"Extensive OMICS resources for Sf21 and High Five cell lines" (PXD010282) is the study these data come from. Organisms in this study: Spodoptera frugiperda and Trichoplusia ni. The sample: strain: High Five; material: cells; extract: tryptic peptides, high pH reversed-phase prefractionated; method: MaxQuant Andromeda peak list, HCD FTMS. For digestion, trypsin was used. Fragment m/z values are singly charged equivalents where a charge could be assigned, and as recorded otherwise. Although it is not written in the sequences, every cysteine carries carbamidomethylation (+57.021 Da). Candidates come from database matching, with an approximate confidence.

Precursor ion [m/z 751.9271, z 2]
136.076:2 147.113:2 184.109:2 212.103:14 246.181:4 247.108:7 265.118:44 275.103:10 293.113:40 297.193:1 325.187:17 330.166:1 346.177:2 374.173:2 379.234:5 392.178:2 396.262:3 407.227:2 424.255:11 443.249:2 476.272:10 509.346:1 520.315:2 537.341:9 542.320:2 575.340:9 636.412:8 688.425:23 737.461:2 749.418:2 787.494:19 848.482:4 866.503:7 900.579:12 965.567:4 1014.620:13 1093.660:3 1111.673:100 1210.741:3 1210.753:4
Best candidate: EYVPNLVLVTEVK
Estimated probability: 99%
Other contenders: none close
Theoretical neutral mass: 1501.8392 Da
Precursor mass error: +0.3 ppm
Protein's organism: Trichoplusia ni
Explained peaks:
147.113,y1
246.181,y2
476.272,y4
575.340,y5
688.425,y6
787.494,y7
900.579,y8
1014.620,y9
1111.673,y10
1210.741,y11
293.113,b2
392.178,b3
1093.660,y10-H2O
275.103,b2-H2O
374.173,b3-H2O
265.118,a2
184.109,int. PN-CO
212.103,int. PN
325.187,int. PNL
330.166,int. VTE
424.255,int. VPNL
443.249,int. LVTE
537.341,int. PNLVL
636.412,int. PNLVLV
136.076,imm. Y